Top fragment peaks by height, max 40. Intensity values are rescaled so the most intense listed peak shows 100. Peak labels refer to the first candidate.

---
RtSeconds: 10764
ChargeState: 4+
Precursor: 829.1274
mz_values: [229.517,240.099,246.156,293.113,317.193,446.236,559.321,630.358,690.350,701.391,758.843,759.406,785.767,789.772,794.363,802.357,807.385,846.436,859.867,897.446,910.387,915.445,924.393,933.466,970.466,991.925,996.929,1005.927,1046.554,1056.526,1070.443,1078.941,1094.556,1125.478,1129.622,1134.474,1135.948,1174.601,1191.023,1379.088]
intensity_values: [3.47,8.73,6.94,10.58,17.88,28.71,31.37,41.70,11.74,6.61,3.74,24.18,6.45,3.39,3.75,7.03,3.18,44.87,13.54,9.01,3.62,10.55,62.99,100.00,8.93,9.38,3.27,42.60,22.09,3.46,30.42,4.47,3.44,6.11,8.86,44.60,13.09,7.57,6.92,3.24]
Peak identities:
ion	m/z
y2	246.16
y3	317.19
y4	446.24
y5	559.32
y6	630.36
y7	759.41
y8	846.44
y9	933.47
y10	1046.55
y11	1174.60
b6	690.35
b13^2	758.84
b14^2	802.36
b15^2	859.87
b16^2	924.39
b17^2	1005.93
b18^2	1070.44
b19^2	1134.47
b20^2	1191.02
b20^3	794.36
y9-H2O	915.45
b17-H2O^2	996.93
b19-H2O^2	1125.48
internal EY	293.11
Best hit: AKVDEFPLC(+57.02)GHM(+31.99)VSDEYEQLSSEALEAAR 85%
Formula: C140H217N37O52S2
Explained intensity: 85%
Bonds covered: 16 of 28
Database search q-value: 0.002
Neutral mass: 3312.480 Da

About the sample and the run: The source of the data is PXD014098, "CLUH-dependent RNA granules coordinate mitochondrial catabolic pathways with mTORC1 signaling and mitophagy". organism=Mus musculus. Recorded for this sample: material: primary hepatocytes; genotype: liver-specific Cluh knockout. Proteins were cut into peptides with trypsin. Instrument used: Q Exactive. Fragmentation used: HCD.